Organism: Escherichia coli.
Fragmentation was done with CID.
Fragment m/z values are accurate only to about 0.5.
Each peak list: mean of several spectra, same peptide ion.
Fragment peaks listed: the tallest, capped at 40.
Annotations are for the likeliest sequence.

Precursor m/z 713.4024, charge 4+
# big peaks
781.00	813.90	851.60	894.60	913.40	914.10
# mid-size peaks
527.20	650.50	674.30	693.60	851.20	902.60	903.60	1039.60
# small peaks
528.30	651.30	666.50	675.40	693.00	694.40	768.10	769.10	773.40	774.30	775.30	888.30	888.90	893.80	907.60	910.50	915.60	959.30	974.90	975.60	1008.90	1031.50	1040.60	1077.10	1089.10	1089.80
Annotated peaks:
y5: 527.20
y6: 674.30
y7: 773.40
y9: 1031.50
y17^2: 959.30
y19^2: 1077.10
y23^3: 851.20
y25^3: 913.40
b14^2: 768.10
b17^2: 910.50
b18^2: 974.90
b19^2: 1039.60
b19^3: 693.60
b20^2: 1089.10
y16^2 or y8: 902.60
y5+i: 528.30
y6+i: 675.40
y7+i: 774.30
First choice: IGELVSVHVIPRPHGDLEEVFPIGLK - 0.99
Mods: none
Matched intensity: 40%
Source protein: Bacterial microcompartment shell protein EutM (eutM, P0ABF4)
Species: Escherichia coli
Order not fixed by the main ion series: G2-E3, L4-V7, H8-V9, I10-H14, G15-L17, P22-K26